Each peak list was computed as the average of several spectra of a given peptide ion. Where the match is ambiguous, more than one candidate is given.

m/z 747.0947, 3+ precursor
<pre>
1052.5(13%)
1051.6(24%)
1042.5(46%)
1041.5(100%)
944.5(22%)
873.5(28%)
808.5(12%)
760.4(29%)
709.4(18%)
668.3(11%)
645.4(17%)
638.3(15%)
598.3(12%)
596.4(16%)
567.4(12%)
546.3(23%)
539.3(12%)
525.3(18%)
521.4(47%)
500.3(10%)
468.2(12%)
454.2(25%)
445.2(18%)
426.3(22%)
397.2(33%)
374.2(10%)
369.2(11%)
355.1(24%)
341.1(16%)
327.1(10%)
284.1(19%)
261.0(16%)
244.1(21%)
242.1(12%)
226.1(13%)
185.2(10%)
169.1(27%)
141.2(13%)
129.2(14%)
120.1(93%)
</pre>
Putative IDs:
* LGLAVLAAVNEFPALDVTALNK, 99%
Calculated mass: 2238.2624 Da; Intensity explained: 73%; Bonds covered: 17 of 21
Peak annotations: 120.1 imm(F); 244.1 y2-NH3; 261.0 y2; 284.1 b3; 327.1 a4; 355.1 b4; 374.2 y3; 426.3 a5; 445.2 y4; 454.2 b5; 521.4 y10++; 546.3 y5; 567.4 b6; 638.3 b7; 645.4 y6; 709.4 b8; 760.4 y7; 808.5 b9; 873.5 y8; 944.5 y9; 1041.5 y10; 1042.5 y10 isotope; 1051.6 b11; 1052.5 b11 isotope

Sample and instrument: The analysed material came from Zea mays. Spectra were acquired by HCD fragmentation. The fragment scans are low resolution (about ±0.5 m/z).